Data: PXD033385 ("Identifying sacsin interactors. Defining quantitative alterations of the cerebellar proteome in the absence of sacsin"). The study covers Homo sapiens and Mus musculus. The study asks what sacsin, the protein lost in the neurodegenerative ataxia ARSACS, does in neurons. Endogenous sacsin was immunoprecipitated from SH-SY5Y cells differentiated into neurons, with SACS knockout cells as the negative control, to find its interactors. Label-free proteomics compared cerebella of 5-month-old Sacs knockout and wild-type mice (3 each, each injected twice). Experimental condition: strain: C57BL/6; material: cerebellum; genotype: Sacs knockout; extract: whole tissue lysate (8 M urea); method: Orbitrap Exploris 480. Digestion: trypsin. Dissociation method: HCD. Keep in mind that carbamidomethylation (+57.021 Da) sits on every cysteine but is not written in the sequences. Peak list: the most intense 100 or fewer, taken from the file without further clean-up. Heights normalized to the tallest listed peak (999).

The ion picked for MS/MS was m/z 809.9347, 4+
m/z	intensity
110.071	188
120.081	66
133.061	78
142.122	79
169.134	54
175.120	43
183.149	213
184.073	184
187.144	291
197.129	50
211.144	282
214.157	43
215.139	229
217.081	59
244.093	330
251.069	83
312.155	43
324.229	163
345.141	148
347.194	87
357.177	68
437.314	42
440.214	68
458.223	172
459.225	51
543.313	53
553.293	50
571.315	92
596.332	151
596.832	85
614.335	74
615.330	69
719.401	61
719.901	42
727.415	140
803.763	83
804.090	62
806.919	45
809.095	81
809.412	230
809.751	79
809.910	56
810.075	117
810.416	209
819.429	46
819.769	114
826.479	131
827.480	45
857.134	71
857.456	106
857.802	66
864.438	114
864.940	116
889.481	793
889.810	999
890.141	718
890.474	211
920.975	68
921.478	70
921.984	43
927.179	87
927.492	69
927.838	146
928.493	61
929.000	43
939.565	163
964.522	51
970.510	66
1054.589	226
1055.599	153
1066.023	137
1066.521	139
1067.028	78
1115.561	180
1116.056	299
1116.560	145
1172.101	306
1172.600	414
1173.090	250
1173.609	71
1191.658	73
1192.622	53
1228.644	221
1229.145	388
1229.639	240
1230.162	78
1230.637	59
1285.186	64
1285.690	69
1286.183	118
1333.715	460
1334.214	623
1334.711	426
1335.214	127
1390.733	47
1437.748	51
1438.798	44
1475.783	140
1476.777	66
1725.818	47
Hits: {"LTDQLPLIIVCDRFDFVHDLVLYLYR": "very strong"}
PTMs: only the fixed ones
Molecular formula: C152H234N36O40S
Error: -0.2 ppm
Backbone bonds with an ion: 16 of 25
Order not fixed by the main ion series: L1-T2, D3-Q4, C11-D15, F16-V17, Y23-Y25
Explained peaks:
y21(3+)+i	889.810
y21(3+)	889.481
y21(3+)+2i	890.141
y21(2+)+i	1334.214
y21(2+)	1333.715
y21(2+)+2i	1334.711
y18(2+)+i	1172.600
y19(2+)+i	1229.145
int DQ	244.093
y18(2+)	1172.101
y17(2+)+i	1116.056
a2	187.144
int LP	211.144
y19(2+)+2i	1229.639
b2	215.139
y8	1054.589
y19(2+)	1228.644
int LP-28	183.149
y21(3+)+3i	890.474
Imm-H	110.071
y17(2+)	1115.561
b4	458.223
int LPL	324.229
y7	939.565
y8+i	1055.599
y9(2+)	596.332
int TDQ	345.141
y17(2+)+2i	1116.560
y5	727.415
y16(2+)+i	1066.521
y16(2+)	1066.023
y6	826.479
y21(2+)+3i	1335.214
y20(2+)+2i	1286.183
y19(3+)+i	819.769
b5	571.315
y22(3+)	927.179
y9(2+)+i	596.832
y16(2+)+2i	1067.028
y4	614.335
y9	1191.658
y20(3+)	857.134
y20(2+)+i	1285.690
b4-18	440.214
int DQL	357.177
Imm-F	120.081
y20(2+)	1285.186
y11(2+)	719.401
int TD	217.081
a5	543.313
b4+i	459.225
b5-18	553.293
b2-18	197.129
y19(3+)	819.429
y6+i	827.480
y1	175.120
b3-18	312.155
y11(2+)+i	719.901
int LPLI	437.314